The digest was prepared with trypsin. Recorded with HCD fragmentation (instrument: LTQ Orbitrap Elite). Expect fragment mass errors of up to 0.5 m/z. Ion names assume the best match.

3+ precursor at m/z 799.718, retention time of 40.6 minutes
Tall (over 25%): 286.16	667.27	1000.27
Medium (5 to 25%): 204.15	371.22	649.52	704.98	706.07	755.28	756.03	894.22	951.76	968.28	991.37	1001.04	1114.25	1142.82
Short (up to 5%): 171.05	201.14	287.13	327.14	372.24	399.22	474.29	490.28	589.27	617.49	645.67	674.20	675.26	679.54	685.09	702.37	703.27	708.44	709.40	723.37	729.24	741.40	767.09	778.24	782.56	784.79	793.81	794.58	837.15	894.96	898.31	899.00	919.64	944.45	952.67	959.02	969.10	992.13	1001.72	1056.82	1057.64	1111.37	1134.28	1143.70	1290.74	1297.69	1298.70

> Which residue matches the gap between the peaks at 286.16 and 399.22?
The match is leucine or isoleucine (L/I): gap 113.06, residue mass 113.08.

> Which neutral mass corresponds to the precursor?
A neutral mass of 2396.132 Da follows from (m/z − 1.00728) × 3.

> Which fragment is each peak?
204.15 (y(2) +GK); 709.40 (y(7)); 1297.69 (y(12)); 649.52 (y(12)^2+); 706.07 (y(13)^2+ +L); 837.15 (y(15)^2+ +YV); 894.22 (y(16)^2+ +N); 951.76 (y(17)^2+ +D); 1000.27 (y(18)^2+ +P); 667.27 (y(18)^3+); 1056.82 (y(19)^2+ +L); 1114.25 (y(20)^2+ +D); 1142.82 (y(21)^2+ +G); 171.05 (b(2) +LG); 286.16 (b(3) +D); 399.22 (b(4) +L); 371.22 (a(4)); 1298.70 (y(12) M+1)

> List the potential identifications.
LGDLPDNYVLPYRGDAAM[+15.9949]TDGK [almost certain, 99%]

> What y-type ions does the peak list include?
y2, y7, y12, y13, y15, y16, y17, y18, y19, y20 and y21.

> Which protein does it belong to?
Glucanase (cel9Q, Q0PRN4, Ruminiclostridium cellulolyticum), residues 60 to 81.